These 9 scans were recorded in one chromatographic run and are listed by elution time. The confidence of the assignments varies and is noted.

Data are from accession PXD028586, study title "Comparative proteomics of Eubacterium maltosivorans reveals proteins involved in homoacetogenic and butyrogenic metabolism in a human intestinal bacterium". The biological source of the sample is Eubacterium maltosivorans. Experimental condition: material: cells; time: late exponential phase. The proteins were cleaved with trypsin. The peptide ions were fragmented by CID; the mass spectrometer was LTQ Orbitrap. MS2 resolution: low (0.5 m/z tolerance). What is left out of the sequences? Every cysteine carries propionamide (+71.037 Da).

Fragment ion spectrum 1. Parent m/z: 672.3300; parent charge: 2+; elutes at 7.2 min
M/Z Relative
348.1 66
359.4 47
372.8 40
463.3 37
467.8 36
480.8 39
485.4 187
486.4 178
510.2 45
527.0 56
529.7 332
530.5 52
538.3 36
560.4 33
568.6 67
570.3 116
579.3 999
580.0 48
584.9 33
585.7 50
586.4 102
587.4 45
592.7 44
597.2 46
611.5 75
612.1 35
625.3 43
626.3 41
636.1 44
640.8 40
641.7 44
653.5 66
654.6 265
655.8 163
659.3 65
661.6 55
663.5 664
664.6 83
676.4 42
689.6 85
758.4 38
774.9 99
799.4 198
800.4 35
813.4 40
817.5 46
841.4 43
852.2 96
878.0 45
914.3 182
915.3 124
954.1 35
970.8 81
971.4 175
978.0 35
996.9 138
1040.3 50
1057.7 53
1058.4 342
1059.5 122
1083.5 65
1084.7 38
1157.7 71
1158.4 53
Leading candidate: SVVSGN(deam)NVTHSNK, fair / SVVSGNN(deam)VTHSNK, speculative
Interpreted peaks for the leading candidate:
- y3, 348.1
- y4, 485.4
- y10^2, 529.7
- y11-H2O^2, 570.3
- y11^2, 579.3
- y5, 586.4
- y5 M+1, 587.4
- b7, 659.3
- p-H2O^2, 663.5
- b8, 758.4
- y7, 799.4
- y7 M+1, 800.4
- b9-H2O, 841.4
- y8, 914.3
- y8 M+1, 915.3
- y9, 971.4
- y10, 1058.4
- y10 M+1, 1059.5
- b11, 1083.5
- y11, 1157.7

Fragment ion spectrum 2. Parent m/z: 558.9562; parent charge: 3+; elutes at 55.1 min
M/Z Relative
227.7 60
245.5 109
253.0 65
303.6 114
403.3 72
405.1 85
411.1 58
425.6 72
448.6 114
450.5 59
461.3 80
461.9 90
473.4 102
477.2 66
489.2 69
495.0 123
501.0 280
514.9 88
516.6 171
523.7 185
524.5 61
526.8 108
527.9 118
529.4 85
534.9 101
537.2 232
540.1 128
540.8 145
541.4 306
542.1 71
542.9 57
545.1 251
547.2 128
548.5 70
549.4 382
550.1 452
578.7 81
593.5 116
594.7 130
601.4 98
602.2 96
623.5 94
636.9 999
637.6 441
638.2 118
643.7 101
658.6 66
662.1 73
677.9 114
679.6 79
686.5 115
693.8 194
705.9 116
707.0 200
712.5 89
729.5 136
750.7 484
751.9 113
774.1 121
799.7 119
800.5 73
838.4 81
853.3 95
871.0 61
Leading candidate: SSNIALIHYADGEKR picked at isotope +1, fair / SSN(deam)IALIHYADGEKR, speculative
Interpreted peaks for the leading candidate:
- b5, 473.4
- y4, 489.2
- y9^2, 545.1
- b11^2, 593.5
- y10^2, 601.4
- y11^2, 636.9
- b13^2, 686.5
- y12^2, 693.8
- y13^2 or b14^2, 750.7
- y7, 838.4

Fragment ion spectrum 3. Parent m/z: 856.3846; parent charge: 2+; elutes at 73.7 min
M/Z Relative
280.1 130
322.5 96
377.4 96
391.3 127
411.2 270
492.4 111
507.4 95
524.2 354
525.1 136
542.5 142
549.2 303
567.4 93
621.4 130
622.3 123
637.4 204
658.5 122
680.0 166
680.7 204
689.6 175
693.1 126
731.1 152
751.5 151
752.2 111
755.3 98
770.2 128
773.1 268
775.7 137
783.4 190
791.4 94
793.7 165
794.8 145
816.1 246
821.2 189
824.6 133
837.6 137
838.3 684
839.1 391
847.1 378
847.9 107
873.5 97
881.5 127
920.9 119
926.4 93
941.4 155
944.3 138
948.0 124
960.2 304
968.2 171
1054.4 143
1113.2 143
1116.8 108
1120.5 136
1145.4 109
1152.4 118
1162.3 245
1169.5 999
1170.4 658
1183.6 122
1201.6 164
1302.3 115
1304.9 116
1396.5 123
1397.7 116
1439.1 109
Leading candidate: ENANIDSDTAMGTMLK picked at isotope +1, firm
Interpreted peaks:
- y3, 391.3
- b4-H2O, 411.2
- y4, 492.4
- b5-H2O, 524.2
- y5, 549.2
- y6, 680.0
- y7, 751.5
- y15^2, 791.4
- p-H2O^2, 847.1
- b9, 960.2
- y10, 1054.4
- b11-NH3, 1145.4
- y11-NH3, 1152.4
- b11, 1162.3
- y11, 1169.5
- y11 M+1, 1170.4
- b13-H2O, 1302.3
- y13, 1396.5

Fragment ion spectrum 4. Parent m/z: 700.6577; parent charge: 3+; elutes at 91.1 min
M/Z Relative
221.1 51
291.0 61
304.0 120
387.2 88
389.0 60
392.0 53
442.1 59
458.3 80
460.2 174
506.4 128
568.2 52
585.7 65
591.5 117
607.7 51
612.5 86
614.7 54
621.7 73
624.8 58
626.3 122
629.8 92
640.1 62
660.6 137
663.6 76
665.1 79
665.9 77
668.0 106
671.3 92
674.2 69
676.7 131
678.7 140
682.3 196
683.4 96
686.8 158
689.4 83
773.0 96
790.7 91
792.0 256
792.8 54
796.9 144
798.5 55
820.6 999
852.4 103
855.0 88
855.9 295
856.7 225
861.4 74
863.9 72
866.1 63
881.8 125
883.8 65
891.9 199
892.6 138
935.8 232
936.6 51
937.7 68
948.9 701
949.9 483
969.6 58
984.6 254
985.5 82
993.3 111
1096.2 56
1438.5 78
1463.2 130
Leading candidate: MADAAGPSGETEEILDHVEK picked at isotope +1, good
Interpreted peaks:
- b4, 389.0
- b5, 460.2
- b13-H2O^2, 614.7
- y11^2 or b14-H2O^2, 671.3
- y14^2, 792.0
- y15^2, 820.6
- y16^2, 855.9
- y17^2, 891.9
- y18^2, 948.9
- y19^2, 984.6

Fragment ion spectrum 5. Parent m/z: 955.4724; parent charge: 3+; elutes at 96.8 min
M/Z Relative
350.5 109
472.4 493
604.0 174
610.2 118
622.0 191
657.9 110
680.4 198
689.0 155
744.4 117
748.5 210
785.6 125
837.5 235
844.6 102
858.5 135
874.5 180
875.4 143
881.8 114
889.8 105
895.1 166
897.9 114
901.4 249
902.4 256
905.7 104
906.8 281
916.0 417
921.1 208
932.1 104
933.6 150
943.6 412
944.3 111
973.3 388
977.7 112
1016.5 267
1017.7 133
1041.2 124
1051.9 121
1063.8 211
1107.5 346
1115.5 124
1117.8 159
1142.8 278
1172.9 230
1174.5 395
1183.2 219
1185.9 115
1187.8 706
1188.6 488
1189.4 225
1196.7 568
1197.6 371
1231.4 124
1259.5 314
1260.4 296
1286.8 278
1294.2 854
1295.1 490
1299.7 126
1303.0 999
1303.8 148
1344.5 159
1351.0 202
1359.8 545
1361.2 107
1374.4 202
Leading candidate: QYTTSSDKPVVAVLDSGVDYEHPDLK picked at isotope +1, firm
Interpreted peaks:
- y4, 472.4
- b11^2, 604.0
- b13^2, 689.0
- y13^2, 744.4
- b16-H2O^2, 837.5
- y7, 901.4
- y8, 1016.5
- y8 M+1, 1017.7
- y19^2, 1041.2
- b20^2, 1063.8
- b10, 1107.5
- y9, 1115.5
- y22^2, 1185.9
- b22-H2O^2, 1187.8
- b22^2, 1196.7
- y11, 1259.5
- y11 M+1, 1260.4
- y24^2, 1286.8
- b24^2, 1303.0
- y12, 1374.4

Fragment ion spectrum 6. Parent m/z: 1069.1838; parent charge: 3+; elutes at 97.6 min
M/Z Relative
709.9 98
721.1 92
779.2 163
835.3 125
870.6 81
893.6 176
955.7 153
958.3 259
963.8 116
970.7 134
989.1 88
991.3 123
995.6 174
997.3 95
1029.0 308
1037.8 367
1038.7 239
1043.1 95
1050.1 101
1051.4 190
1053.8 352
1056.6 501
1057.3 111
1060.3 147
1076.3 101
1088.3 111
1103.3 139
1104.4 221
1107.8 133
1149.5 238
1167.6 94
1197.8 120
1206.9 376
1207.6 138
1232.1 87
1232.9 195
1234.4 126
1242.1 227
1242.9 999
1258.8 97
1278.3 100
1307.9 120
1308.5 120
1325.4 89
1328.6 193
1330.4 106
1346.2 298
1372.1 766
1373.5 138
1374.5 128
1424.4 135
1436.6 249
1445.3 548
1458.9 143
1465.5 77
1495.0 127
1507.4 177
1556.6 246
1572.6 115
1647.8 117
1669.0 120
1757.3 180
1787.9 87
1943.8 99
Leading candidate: SQVFSTAADNQTAVDIHVLQGEREMASGN(deam)K picked at isotope +1, tentative / SQVFSTAADNQTAVDIHVLQ(deam)GEREMASGNK picked at isotope +1, speculative
Interpreted peaks for the leading candidate:
- y15^2, 835.3
- y28^3, 997.3
- b11 or y21^2, 1149.5
- y22^2, 1206.9
- y11, 1207.6
- y23^2, 1242.9
- y24^2, 1278.3
- y25^2, 1328.6
- y26^2, 1372.1
- y27^2, 1445.3
- y14, 1556.6

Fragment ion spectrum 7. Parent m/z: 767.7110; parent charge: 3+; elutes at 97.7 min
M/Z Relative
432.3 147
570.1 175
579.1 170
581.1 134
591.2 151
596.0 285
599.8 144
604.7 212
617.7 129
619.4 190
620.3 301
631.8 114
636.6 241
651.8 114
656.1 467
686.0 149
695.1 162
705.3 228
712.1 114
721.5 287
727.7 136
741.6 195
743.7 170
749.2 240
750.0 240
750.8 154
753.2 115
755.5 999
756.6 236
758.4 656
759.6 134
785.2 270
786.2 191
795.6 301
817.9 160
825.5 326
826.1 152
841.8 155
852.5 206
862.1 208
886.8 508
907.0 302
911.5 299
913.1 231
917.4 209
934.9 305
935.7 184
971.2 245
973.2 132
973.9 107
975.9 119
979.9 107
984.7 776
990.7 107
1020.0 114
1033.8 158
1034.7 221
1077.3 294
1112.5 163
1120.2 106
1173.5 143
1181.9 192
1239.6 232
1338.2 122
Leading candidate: no reliable match

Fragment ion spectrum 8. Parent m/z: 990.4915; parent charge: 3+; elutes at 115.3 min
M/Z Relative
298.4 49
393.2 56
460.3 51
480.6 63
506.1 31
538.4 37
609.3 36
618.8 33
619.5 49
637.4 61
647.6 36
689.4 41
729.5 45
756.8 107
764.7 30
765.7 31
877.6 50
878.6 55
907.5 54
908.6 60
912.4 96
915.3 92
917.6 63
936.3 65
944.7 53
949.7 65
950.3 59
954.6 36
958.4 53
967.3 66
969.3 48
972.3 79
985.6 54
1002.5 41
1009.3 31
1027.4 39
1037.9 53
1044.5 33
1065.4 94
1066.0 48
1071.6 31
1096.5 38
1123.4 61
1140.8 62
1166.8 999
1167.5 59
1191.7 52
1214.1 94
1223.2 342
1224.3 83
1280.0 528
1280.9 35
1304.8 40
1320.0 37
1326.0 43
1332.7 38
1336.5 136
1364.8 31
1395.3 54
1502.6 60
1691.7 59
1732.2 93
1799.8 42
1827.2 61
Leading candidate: TPVIILSDGMIGQ(deam)MM(ox)EPVEFNYRPSK, tentative / TPVIILSDGMIGQMM(ox)EPVEFNYRPSK picked at isotope +1, speculative / TPVIILSDGMIGQMM(ox)EPVEFN(deam)YRPSK, speculative
Interpreted peaks for the leading candidate:
- b3, 298.4
- b4-H2O, 393.2
- b6, 637.4
- b14^2, 729.5
- y12^2, 756.8
- y15^2, 915.3
- y16^2, 972.3
- b10, 1027.4
- y18^2, 1066.0
- b11, 1140.8
- y20^2, 1166.8
- y21^2, 1223.2
- y22^2, 1280.0
- y23^2, 1336.5

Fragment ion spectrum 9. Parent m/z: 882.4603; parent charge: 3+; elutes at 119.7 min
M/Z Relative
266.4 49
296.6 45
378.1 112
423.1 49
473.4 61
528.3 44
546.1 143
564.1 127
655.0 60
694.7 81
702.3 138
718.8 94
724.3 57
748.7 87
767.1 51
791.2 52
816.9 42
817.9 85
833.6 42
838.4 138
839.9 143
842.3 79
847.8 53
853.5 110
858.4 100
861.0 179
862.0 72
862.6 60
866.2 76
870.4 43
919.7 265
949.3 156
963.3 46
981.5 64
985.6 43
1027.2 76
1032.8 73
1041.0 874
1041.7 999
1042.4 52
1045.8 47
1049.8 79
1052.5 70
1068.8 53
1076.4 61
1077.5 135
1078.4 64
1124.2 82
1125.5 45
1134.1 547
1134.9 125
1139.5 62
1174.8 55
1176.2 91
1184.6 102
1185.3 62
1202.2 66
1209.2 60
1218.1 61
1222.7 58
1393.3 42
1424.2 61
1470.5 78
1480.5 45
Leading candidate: M(ox)ETSVPGVYAIGDIVATAQLAHVASK picked at isotope +1, good
Interpreted peaks:
- b3, 378.1
- b5, 564.1
- y13^2, 655.0
- y21^3, 694.7
- y8, 853.5
- b17^2, 861.0
- y21^2, 1041.0
- b21^2, 1052.5
- y23^2, 1134.1
- y24^2, 1184.6